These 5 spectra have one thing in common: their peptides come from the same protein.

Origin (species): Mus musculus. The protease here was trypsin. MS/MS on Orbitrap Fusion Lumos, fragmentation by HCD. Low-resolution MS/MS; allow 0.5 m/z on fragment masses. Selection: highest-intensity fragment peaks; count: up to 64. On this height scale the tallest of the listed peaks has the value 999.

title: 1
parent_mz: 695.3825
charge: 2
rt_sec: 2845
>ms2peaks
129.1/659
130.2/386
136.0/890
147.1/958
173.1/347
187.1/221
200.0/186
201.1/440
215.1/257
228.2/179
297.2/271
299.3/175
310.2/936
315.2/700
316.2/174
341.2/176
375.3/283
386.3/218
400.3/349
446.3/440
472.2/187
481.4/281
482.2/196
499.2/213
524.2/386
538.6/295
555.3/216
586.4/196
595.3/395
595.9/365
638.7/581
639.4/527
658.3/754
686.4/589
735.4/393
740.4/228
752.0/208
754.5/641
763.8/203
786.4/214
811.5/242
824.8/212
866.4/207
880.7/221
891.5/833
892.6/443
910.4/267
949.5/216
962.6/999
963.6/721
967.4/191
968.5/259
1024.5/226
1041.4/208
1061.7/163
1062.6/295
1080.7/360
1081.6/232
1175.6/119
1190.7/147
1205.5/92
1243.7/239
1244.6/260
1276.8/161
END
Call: LSNLAHVMTLYK (confidence 99%)
Marked peaks: y1-H2O 129.1 | immonium Y 136.0 | y1 147.1 | a2 173.1 | b2 201.1 | b3-H2O 297.2 | y2 310.2 | b3 315.2 | a4 400.3 | y7^2+ 446.3 | b5 499.2 | y4 524.2 | y10^2+ 595.3 | y11^2+ 638.7 | precursor-H2O^2+ 686.4 | b7 735.4 | y6 754.5 | b8 866.4 | y7 891.5 | y7 M+1 892.6 | b9-H2O 949.5 | y8 962.6 | y8 M+1 963.6 | b9 967.4 | b10-H2O 1062.6 | b10 1080.7 | b10 M+1 1081.6 | b11 1243.7 | y11 1276.8

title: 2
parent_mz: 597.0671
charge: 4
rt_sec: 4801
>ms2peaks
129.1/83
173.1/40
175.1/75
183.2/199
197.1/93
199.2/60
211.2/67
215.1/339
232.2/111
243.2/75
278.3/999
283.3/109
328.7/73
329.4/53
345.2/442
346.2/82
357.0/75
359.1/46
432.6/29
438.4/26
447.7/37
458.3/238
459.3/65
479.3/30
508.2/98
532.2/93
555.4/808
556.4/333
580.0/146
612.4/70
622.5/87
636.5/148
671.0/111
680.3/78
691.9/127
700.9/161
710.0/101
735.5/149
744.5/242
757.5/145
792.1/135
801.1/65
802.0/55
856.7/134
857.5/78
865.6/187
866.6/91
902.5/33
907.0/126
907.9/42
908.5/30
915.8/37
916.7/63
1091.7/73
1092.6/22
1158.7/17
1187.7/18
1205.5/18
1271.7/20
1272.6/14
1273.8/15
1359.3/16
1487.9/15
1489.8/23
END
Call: ELPGKTLDFHFDISETPIIGR (confidence 99%)
Marked peaks: y3^2+ 173.1 | y1 175.1 | a2 215.1 | y2 232.2 | b2 243.2 | y5^2+ 278.3 | y6^2+ 328.7 | y3 345.2 | y4 458.3 | y4 M+1 459.3 | b5-NH3 508.2 | y5 555.4 | y5 M+1 556.4 | b12-H2O^2+ 691.9 | b12^2+ 700.9 | b13^2+ or y13-H2O^2+ 757.5 | b14-H2O^2+ 792.1 | b14^2+ 801.1 | b15-H2O^2+ 856.7 | b15^2+ 865.6 | b16-H2O^2+ 907.0

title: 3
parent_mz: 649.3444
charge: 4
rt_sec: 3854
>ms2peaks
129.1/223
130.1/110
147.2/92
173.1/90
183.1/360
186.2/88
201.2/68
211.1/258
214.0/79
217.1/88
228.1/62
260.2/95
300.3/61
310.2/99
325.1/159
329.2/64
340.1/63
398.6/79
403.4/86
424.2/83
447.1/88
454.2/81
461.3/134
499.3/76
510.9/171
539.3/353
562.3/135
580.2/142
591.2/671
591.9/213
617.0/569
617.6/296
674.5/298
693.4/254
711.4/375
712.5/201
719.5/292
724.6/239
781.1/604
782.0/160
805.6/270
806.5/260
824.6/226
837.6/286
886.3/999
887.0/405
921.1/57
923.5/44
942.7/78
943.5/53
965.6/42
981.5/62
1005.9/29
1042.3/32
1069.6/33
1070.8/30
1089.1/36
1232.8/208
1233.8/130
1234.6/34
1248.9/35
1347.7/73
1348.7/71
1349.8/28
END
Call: EKGPPAMLPINVDPDSKPGEYVLK (confidence 99%)
Marked peaks: y1 147.2 | y2 260.2 | y7^2+ 403.4 | b9^2+ 461.3 | y9^2+ 510.9 | b6-H2O 562.3 | b6 580.2 | y16^3+ 591.2 | y11^2+ 617.0 | y12^2+ 674.5 | b7-H2O 693.4 | b7 711.4 | b7 M+1 712.5 | y14^2+ 781.1 | y7 805.6 | b8 824.6 | y15^2+ 837.6 | y16^2+ 886.3 | y17^2+ 942.7 | y11 1232.8 | y11 M+1 1233.8 | y12 1347.7 | y12 M+1 1348.7

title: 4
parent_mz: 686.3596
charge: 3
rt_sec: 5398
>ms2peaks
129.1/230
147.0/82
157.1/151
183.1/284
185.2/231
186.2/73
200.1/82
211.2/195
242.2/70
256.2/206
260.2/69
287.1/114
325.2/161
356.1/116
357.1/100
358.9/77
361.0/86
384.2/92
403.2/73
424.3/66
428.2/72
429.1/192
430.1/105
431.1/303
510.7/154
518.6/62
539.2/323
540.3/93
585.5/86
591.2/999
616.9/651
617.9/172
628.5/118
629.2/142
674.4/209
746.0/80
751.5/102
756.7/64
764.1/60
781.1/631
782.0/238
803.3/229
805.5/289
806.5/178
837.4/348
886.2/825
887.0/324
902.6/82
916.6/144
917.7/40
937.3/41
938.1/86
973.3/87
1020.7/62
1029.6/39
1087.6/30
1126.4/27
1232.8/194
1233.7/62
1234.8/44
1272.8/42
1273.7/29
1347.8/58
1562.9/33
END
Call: [Acetyl]-MLPINVDPDSKPGEYVLK (confidence 99%)
Marked peaks: y1-H2O 129.1 | y1 147.0 | y2-H2O 242.2 | y2 260.2 | b2 287.1 | a3 or b6^2+ 356.1 | b3 384.2 | y7^2+ 403.2 | y16^3+ 591.2 | y11^2+ 616.9 | y12^2+ 674.4 | y14^2+ 781.1 | y7 805.5 | y7 M+1 806.5 | y15^2+ 837.4 | y16^2+ 886.2 | y8-NH3 916.6 | y8-NH3 M+1 917.7 | y9 1020.7 | y11 1232.8 | y11 M+1 1233.7 | y12 1347.8

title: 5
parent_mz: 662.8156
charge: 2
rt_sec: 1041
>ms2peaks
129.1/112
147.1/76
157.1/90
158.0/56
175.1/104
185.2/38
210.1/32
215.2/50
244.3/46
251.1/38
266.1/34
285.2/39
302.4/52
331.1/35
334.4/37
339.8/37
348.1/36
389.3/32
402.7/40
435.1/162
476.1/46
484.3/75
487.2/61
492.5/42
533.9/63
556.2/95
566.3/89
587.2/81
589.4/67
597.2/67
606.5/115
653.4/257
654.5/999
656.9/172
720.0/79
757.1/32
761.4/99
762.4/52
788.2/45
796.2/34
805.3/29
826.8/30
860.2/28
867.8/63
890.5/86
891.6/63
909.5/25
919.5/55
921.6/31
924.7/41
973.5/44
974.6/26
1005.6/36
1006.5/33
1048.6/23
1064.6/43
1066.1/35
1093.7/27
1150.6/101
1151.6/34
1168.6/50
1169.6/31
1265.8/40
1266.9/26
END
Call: RYDELQNSSGR (confidence 99%)
Marked peaks: a1 129.1 | y1-H2O 157.1 | y1 175.1 | y2-NH3 215.2 | y4-NH3 389.3 | b3 435.1 | y7 761.4 | y7 M+1 762.4 | b6 805.3 | y8 890.5 | b7 919.5 | y9 1005.6 | b8 1006.5 | b9 1093.7 | b10 1150.6 | y10 1168.6 | y10 M+1 1169.6

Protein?
Protein furry homolog (Fry, E9Q8I9).